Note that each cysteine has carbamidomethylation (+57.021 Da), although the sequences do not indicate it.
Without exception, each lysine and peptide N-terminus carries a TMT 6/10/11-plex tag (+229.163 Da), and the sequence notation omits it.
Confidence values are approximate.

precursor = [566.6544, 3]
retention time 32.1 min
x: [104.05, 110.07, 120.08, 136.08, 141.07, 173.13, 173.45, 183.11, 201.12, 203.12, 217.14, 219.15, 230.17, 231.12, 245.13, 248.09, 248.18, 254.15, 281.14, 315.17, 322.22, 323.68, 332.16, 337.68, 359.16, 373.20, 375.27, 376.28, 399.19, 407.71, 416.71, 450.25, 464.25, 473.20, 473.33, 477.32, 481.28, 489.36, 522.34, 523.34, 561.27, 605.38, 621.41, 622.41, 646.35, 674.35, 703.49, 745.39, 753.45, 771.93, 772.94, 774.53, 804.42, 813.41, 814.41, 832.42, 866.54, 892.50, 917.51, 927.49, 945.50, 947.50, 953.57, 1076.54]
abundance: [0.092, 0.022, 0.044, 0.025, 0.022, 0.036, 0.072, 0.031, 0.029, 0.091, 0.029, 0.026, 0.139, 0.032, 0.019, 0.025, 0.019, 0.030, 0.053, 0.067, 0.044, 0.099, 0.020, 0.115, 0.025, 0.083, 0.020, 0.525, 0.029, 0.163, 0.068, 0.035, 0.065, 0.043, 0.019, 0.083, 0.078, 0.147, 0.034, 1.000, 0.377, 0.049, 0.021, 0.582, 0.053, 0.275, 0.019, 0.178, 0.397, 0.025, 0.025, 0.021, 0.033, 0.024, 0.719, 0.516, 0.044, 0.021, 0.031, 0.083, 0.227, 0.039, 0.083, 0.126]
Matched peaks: y1 +K = 376.28 | y2 +F = 523.34 | y3 +V = 622.41 | y4 +M = 753.45 | y5 +I = 866.54 | y6 +S = 953.57 | b3 +CGN = 561.27 | b4 +I = 674.35 | b5 +A = 745.39 | b6 +S = 832.42 | b7 +I = 945.50 | b8 +M = 1076.54 | y3-NH3 = 605.38 | b6-H2O = 814.41 | b7-H2O = 927.49 | a4 = 646.35 | a6 = 804.42 | a7 = 917.51 | SI-CO internal = 173.13 | SI-H2O internal = 183.11 | SI internal = 201.12 | MV-CO internal = 203.12 | IM-CO internal = 217.14 | MV internal = 231.12 | IM internal = 245.13 | SIM internal = 332.16 | Imm-M = 104.05 | Imm-F = 120.08 | intact tag = 230.17
Top candidate: CGNIASIMVFK, 99%
Elemental formula: C70[13C]8H130N16[15N]2O19S2
Precursor error: +0.2 ppm
Cleavages seen: 8 of 10
Source protein: Serine/threonine-protein phosphatase 6 catalytic subunit (PPP6C, O00743)
Location: 265-275
Protein's organism: Homo sapiens
Precursor neutral mass: 1696.941 Da
Residues the ladder does not order: C1-N3

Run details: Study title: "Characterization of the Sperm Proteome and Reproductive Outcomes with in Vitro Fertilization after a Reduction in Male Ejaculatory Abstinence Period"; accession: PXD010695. This sample is of Homo sapiens origin. Sample conditions: material: sperm from semen; clinical group: normal. Digest: trypsin. Setup: Orbitrap Fusion, HCD.